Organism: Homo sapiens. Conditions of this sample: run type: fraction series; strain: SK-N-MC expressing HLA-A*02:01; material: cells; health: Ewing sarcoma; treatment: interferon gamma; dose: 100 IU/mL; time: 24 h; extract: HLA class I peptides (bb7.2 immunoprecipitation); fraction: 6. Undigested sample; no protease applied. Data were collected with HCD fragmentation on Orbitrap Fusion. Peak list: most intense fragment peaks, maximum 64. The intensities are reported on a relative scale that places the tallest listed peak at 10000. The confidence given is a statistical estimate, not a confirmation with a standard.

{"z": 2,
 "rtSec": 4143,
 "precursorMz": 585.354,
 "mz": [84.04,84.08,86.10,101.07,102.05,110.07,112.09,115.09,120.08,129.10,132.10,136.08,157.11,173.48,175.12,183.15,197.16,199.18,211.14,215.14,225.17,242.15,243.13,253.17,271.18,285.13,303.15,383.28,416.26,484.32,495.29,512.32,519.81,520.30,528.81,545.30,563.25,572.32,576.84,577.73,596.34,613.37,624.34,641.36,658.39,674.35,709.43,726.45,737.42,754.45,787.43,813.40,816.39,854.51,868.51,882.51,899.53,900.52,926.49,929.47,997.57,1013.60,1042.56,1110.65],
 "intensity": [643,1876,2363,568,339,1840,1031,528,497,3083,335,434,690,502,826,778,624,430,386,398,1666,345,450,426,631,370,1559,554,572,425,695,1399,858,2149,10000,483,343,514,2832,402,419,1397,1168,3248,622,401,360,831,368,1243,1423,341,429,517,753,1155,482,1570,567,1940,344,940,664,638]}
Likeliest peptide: RLLEELQRL
Assignment confidence: 99%
Mods: none; Formula: C51H92N16O15; Cleavages seen: 8 of 8; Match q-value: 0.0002; From protein: Myotubularin-related protein 5 (SBF1, O95248); Position in protein: 1653-1661; Species: Homo sapiens; Residues whose order the peaks leave open: none
Fragment matches: 132.10 is y1, 416.26 is y3, 658.39 is y5, 787.43 is y6, 900.52 is y7, 1013.60 is y8, 383.28 is b3, 512.32 is b4, 641.36 is b5, 754.45 is b6, 882.51 is b7, 519.81 is b8^2, 271.18 is y2-NH3, 253.17 is b2-NH3, 495.29 is b4-NH3, 624.34 is b5-NH3, 737.42 is b6-NH3, 484.32 is a4, 613.37 is a5, 726.45 is a6, 854.51 is a7, 576.84 is parent-NH3^2, 84.04 is Imm-E-H2O, 86.10 is Imm-L/I, 101.07 is Imm-Q, 102.05 is Imm-E, 112.09 is Imm-R-NH3
Likely interfering peptide: KIIEDLGVHF, charge 2, m/z 585.83; its peaks: 303.15 is y2, 572.32 is y5, 816.39 is y7, 868.51 is b8, 929.47 is y8, 1042.56 is y9